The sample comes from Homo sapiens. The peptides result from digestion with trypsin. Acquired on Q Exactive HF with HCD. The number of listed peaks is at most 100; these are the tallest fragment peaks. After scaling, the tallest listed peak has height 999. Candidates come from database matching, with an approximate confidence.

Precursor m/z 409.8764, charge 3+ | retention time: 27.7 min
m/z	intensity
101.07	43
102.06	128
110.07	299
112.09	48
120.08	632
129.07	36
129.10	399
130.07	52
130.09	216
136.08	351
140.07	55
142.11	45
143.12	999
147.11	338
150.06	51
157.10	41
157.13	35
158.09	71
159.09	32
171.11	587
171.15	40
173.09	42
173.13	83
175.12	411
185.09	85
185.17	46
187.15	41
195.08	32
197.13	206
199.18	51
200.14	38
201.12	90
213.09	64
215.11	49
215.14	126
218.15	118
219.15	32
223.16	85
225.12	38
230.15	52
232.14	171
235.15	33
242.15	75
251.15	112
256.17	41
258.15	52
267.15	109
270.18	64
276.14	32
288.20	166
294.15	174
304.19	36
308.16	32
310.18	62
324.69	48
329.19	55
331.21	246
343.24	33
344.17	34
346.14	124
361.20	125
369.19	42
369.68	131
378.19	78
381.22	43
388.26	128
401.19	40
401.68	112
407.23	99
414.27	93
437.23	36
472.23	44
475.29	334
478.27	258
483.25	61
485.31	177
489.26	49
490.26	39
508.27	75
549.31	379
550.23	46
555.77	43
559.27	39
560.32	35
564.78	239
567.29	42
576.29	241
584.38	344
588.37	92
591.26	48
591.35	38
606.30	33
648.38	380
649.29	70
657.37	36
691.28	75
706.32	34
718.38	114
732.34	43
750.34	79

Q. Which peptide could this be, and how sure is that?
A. VYRDDTFVGR (0.99)

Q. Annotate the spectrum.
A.
immonium R-NH3 112.09
immonium F 120.08
immonium Y 136.08
y1-NH3 158.09
y1 175.12
y2-NH3 215.11
y2 232.14
a2 235.15
y3 331.21
y4 478.27
y8++ 483.25
YRDD internal 550.23
y9-H2O++ 555.77
y9++ 564.78
b5 649.29
b6-H2O 732.34
b6 750.34
Probable second peptide in the scan: AVVAALM(+15.99)K (2+, m/z 409.75): y1 147.11, b2 171.11, b3 270.18, y2 294.15, y3 407.23, y5 549.31, y6 648.38